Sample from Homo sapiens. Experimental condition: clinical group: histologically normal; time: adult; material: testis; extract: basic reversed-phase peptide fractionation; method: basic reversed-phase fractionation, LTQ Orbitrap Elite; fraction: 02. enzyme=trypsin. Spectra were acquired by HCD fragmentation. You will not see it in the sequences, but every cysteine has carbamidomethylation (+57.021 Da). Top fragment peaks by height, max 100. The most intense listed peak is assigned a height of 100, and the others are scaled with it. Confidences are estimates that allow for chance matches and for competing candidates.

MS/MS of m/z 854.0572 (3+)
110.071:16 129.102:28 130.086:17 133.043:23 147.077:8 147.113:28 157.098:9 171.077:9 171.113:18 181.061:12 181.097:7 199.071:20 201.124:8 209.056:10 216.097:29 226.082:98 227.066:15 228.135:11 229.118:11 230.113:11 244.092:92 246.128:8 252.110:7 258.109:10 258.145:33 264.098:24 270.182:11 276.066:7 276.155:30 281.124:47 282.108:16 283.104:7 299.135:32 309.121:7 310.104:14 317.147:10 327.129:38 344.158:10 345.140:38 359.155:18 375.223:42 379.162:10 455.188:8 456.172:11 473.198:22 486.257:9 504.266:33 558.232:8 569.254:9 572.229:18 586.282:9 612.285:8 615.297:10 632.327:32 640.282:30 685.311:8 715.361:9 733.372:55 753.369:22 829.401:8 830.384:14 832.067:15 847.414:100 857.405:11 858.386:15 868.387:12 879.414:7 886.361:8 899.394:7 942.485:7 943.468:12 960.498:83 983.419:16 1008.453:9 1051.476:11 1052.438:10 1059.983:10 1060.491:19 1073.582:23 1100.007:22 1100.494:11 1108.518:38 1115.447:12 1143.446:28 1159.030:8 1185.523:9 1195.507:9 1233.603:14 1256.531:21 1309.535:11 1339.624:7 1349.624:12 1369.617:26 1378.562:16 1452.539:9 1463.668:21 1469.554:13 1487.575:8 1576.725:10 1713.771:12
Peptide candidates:
  ENTPSGFNHLDDCILNTQEVEK, probability 99%
Modifications: only the fixed ones; Chemical formula: C107H166N30O41S; Calculated mass: 2559.1547 Da; Precursor mass error: -1.9 ppm; Cleavages seen: 15 of 21; From protein: Protein FAM13A (FAM13A, O94988); Protein's organism: Homo sapiens; Order not fixed by the main ion series: E1-N2, S5-N8, H9-L10
Marked peaks: {"110.071": "imm. H", "129.102": "y1-H2O", "130.086": "y1-NH3", "133.043": "imm. C(cam)", "147.113": "y1", "201.124": "LD-CO internal", "216.097": "a2", "226.082": "b2-H2O", "227.066": "b2-NH3", "228.135": "LN internal", "229.118": "LD internal", "230.113": "TQ internal", "244.092": "b2", "252.110": "NH internal", "258.109": "QE internal", "258.145": "y2-H2O", "276.066": "DC internal", "276.155": "y2", "317.147": "a3", "327.129": "b3-H2O", "344.158": "NTQ internal", "345.140": "b3", "359.155": "TQE internal", "375.223": "y3", "473.198": "NTQE internal", "486.257": "y4-H2O", "504.266": "y4", "615.297": "y5-NH3", "632.327": "y5", "640.282": "PSGFNH internal", "715.361": "y6-H2O", "733.372": "y6", "829.401": "y7-H2O", "830.384": "y7-NH3", "847.414": "y7", "857.405": "y14²⁺", "942.485": "y8-H2O", "943.468": "y8-NH3", "960.498": "y8", "1051.476": "y18-NH3²⁺", "1059.983": "y18²⁺", "1060.491": "y18²⁺ M+1", "1073.582": "y9", "1100.007": "y19-NH3²⁺", "1108.518": "y19²⁺", "1159.030": "y20²⁺", "1195.507": "b11-NH3", "1233.603": "y10", "1309.535": "b12-H2O", "1463.668": "y12", "1487.575": "b13"}